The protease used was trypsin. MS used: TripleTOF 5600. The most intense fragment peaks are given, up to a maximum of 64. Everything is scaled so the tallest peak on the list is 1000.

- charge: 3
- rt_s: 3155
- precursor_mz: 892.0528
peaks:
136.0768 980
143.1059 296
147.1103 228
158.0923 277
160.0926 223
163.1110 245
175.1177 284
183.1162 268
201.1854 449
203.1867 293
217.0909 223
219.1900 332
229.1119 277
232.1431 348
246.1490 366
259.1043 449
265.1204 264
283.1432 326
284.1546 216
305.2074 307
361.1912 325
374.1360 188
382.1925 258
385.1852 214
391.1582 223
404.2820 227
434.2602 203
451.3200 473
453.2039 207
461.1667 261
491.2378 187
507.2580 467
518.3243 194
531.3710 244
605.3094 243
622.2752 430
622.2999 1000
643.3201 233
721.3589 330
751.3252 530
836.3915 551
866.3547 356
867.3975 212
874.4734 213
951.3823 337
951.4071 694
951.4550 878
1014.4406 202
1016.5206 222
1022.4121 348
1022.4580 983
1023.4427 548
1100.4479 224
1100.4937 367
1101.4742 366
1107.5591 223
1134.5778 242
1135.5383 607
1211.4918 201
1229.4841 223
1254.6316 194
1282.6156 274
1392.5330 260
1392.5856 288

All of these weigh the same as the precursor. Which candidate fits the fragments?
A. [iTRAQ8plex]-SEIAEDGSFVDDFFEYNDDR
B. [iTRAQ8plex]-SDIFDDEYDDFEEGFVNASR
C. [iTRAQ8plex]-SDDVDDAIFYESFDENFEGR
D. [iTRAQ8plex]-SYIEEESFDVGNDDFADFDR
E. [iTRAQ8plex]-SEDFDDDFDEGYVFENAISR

Choice C, [iTRAQ8plex]-SDDVDDAIFYESFDENFEGR. How many b and y ions does each candidate match? 1 for A, 1 for B, 14 for C, 1 for D and 1 for E.

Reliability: firm
What each peak is:
136.0768: imm Y
158.0923: y1-NH3
175.1177: y1
232.1431: y2
391.1582: int(ENF)
622.2999: b3
721.3589: b4
751.3252: y6
836.3915: b5
866.3547: y7
951.4071: b6
1022.4580: b7
1100.4479: y9
1135.5383: b8
1211.4918: y10-H2O
1229.4841: y10
1282.6156: b9
1392.5856: y11